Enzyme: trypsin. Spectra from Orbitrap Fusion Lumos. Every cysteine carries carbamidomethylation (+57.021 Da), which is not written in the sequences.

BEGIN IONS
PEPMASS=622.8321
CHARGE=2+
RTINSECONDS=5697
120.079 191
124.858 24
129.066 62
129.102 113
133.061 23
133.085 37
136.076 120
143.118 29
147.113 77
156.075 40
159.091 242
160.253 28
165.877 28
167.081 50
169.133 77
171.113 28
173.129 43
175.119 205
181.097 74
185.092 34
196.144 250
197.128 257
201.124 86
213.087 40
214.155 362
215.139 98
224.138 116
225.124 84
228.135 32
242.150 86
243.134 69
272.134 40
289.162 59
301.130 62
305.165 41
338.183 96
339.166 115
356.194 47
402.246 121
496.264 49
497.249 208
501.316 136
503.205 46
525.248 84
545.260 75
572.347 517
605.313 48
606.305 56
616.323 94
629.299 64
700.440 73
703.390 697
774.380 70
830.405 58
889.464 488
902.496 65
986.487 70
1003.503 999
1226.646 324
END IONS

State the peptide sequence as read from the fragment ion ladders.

Precursor m/z 622.8321 at 2+ works out to 1243.650 Da neutral mass.

The y ladder begins at 19.018 (water plus a proton) and is read from the C-terminus:
y1 175.119: +156.101 = R
y2 289.162: +114.043 = N
y3 402.246: +113.084 = L/I
y4 501.316: +99.070 = V
y5 572.347: +71.031 = A
y6 703.390: +131.043 = M
y7 889.464: +186.074 = W
y8 1003.503: +114.039 = N
Mass difference, last y ion to MH+: 241.15 = a gap, perhaps L/I + Q

For the b series, read from the N-terminus and start from a proton (1.007):
b2 242.150: +241.143 = a gap, perhaps L/I + Q
b3 356.194: +114.044 = N

From these steps alone: {241.143}NWMAVLNR. I and L are not distinguished.

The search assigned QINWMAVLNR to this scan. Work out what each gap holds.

Gap 241.143 -> QI (241.143)
The whole peptide comes to 1243.650 Da, against 1243.650 measured.

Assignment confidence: secure
Peak assignments:
ion	m/z
internal-AV-CO	143.118
immonium W	159.091
internal-AV	171.113
y1	175.119
a2	214.155
b2-H2O	224.138
b2-NH3	225.124
internal-IN	228.135
b2	242.150
y2-NH3	272.134
y2	289.162
internal-NW	301.130
b3-H2O	338.183
b3-NH3	339.166
b3	356.194
y3	402.246
y4	501.316
internal-NWMA	503.205
b4-NH3	525.248
y5	572.347
y6	703.390
y7	889.464
y8-NH3	986.487
y8	1003.503